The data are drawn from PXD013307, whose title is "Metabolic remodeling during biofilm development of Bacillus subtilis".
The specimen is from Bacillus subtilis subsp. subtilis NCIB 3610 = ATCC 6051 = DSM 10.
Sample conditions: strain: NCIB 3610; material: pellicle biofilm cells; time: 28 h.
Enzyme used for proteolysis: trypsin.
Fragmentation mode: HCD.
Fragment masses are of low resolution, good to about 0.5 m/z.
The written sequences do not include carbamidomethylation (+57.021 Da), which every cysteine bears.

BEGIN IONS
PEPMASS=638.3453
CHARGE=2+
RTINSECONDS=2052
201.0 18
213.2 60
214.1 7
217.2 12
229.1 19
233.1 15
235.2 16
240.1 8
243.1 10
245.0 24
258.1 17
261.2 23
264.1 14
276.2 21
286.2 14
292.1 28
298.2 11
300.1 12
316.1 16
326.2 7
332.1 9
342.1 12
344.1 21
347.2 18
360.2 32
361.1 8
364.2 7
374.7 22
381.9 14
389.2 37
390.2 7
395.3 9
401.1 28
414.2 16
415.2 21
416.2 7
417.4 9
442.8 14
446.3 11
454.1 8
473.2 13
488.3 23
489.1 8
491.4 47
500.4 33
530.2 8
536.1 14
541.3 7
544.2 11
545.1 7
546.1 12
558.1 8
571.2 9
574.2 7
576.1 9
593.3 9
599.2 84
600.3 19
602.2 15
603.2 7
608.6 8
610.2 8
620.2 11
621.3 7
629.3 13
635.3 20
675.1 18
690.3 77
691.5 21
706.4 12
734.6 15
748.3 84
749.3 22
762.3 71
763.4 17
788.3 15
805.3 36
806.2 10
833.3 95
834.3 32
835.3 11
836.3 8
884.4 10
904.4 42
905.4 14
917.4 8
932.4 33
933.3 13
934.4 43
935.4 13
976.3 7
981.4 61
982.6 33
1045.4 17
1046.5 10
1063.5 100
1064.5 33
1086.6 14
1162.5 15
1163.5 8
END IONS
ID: IVEGEPYVLEK
Match confidence: 0.98
Elemental formula: C59H94N12O19
Theoretical neutral mass: 1274.6758 Da
Mass error: +0.2 ppm
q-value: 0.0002
Precursor neutral mass: 1274.676 Da
Peaks accounted for: {"b(2)": 213.2, "y(2)-H2O": 258.1, "y(2)": 276.2, "y(5)^2+": 326.2, "b(3)": 342.1, "y(6)^2+": 374.7, "y(3)": 389.2, "y(3) 13C": 390.2, "y(4)": 488.3, "y(4) 13C": 489.1, "precursor-H2O^2+": 629.3, "y(6)": 748.3, "y(6) 13C": 749.3, "b(7)": 788.3, "y(8)-NH3": 917.4, "y(8)": 934.4, "y(8) 13C": 935.4, "y(9)": 1063.5, "y(9) 13C": 1064.5, "y(10)": 1162.5, "y(10) 13C": 1163.5}